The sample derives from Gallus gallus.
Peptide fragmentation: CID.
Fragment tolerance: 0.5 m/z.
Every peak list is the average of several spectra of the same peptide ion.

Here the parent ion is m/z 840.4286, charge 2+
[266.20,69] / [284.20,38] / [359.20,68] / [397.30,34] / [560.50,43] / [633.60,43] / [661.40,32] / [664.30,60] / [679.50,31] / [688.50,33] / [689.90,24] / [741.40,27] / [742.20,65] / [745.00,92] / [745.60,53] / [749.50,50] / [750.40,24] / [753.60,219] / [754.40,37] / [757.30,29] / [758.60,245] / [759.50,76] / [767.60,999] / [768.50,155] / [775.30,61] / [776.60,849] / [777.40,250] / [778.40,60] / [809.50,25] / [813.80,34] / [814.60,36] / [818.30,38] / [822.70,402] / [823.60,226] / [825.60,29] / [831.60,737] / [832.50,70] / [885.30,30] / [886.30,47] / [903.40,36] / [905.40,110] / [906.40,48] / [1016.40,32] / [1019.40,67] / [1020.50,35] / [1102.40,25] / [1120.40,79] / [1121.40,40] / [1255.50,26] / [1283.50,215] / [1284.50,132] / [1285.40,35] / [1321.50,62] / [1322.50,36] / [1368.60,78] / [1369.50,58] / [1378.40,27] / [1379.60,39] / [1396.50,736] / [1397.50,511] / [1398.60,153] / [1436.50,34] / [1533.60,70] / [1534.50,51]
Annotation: y2 +HK (284.20), y3 +L (397.30), y6 +NTY (775.30), y7 +Q (903.40), y8 +I (1016.40), y11 +ASF (1321.50), y12 +D (1436.50), b3 +SRD (359.20), b6 +ASF (664.30), b8 +IQ (905.40), b9 +N (1019.40), b10 +T (1120.40), b11 +Y (1283.50), b12 +L (1396.50), b13 +H (1533.60), b13++ (767.60), y2-H2O (266.20), y6-H2O (757.30), y7-H2O (885.30), y7-NH3 (886.30), b10-H2O (1102.40), b12-NH3 (1379.60), a11 (1255.50), a12 (1368.60), parent-H2O++ (831.60), b8 13C (906.40), b9 13C (1020.50), b10 13C (1121.40), b11 13C (1284.50), y11 13C (1322.50), b12 13C (1397.50), b13 13C (1534.50)
Sequence: SRDASFIQNTYLHK
Conf.: almost certain
Modifications: none
Backbone bonds with an ion: 10 of 13
Protein match: Vitellogenin-2 (VTG2, P02845)
Residues: 1006-1019
Residues the ladder does not order: S1-R2, A4-F6